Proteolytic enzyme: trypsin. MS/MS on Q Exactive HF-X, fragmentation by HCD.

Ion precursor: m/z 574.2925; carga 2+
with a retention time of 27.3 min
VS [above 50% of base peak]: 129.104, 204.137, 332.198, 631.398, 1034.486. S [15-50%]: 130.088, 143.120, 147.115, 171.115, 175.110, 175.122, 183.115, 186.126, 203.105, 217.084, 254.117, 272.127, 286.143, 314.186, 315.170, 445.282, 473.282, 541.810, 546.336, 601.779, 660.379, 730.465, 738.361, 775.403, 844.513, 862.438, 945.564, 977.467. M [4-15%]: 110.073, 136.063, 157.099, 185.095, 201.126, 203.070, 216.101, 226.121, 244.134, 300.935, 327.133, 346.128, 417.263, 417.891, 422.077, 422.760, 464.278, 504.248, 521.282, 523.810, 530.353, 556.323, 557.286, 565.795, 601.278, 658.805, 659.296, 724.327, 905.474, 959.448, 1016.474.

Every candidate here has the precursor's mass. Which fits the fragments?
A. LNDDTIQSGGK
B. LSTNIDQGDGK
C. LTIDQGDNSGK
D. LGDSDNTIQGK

Choice D, LGDSDNTIQGK.

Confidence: 0.99
Fragment matches: y10 (1034.49); y2 (204.14); y1-H2O (129.10); y3 (332.20); b3 (286.14); b2 (171.12); y8 (862.44); y9 (977.47); y7 (775.40); y1-NH3 (130.09); y6 (660.38); y3-NH3 (315.17); y1 (147.12); a2 (143.12); y4 (445.28); y3-H2O (314.19); y5 (546.34); y2-H2O (186.13); internal NT (216.10); y10-H2O (1016.47); internal DS (203.07); y9-H2O (959.45)